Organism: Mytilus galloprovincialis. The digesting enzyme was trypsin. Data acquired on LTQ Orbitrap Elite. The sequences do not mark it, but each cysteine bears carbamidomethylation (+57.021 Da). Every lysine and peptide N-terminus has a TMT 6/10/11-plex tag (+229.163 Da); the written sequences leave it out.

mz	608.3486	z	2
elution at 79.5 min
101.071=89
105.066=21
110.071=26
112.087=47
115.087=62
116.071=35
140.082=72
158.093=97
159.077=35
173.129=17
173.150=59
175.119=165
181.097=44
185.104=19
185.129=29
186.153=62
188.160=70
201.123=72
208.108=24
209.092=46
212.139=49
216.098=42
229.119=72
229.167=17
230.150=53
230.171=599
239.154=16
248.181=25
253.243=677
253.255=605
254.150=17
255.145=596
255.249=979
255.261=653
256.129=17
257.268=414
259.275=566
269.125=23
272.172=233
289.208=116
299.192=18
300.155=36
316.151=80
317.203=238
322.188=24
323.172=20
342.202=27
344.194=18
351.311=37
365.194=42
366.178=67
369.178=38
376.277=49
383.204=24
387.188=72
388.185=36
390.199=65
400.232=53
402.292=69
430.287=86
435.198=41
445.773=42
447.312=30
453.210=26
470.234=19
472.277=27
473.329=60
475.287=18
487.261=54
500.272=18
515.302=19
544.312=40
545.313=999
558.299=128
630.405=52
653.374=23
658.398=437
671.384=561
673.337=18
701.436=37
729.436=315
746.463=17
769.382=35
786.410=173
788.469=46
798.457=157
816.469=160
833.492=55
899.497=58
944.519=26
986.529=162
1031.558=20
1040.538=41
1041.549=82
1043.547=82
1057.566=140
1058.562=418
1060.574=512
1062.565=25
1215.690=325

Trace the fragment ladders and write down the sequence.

Precursor m/z 608.3486, charge 2+, neutral mass 1214.683 Da.

y ions in order from the C-terminus, measured from water plus a proton (19.018):
y1 175.119: +156.101 = R
y2 272.172: +97.053 = P
y3 400.232: +128.060 = Q
y4 487.261: +87.029 = S
y5 558.299: +71.038 = A
y6 671.384: +113.085 = L/I
y7 786.410: +115.026 = D
y8 899.497: +113.087 = L/I
Last y ion to MH+: 316.19 = S with the terminal +229.16

The b ions, taken from the N-terminus, build up from a proton (1.007):
b1 317.203: +316.196 = S with the terminal +229.16
b2 430.287: +113.084 = L/I
b3 545.313: +115.026 = D
b4 658.398: +113.085 = L/I
b5 729.436: +71.038 = A
b6 816.469: +87.033 = S
b7 944.519: +128.050 = Q
(MH+ - H2O) less the final b ion: 253.16 = maybe P + R; order not shown

matched_peptide = SIDIASQPR; calculated_mass = 1214.682 Da. The ladders do not distinguish L from I.

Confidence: 99%
Peaks accounted for:
175.12 y1
272.17 y2
400.23 y3
487.26 y4
558.30 y5
671.38 y6
786.41 y7
899.50 y8
317.20 b1
430.29 b2
545.31 b3
658.40 b4
729.44 b5
816.47 b6
944.52 b7
158.09 y1-NH3
255.15 y2-NH3
383.20 y3-NH3
470.23 y4-NH3
653.37 y6-H2O
769.38 y7-NH3
798.46 b6-H2O
289.21 a1
402.29 a2
630.41 a4
701.44 a5
788.47 a6
1215.69 precursor
300.16 int DIA
342.20 int IDI
387.19 int DIAS
101.07 Imm-Q
112.09 Imm-R-NH3
230.17 intact tag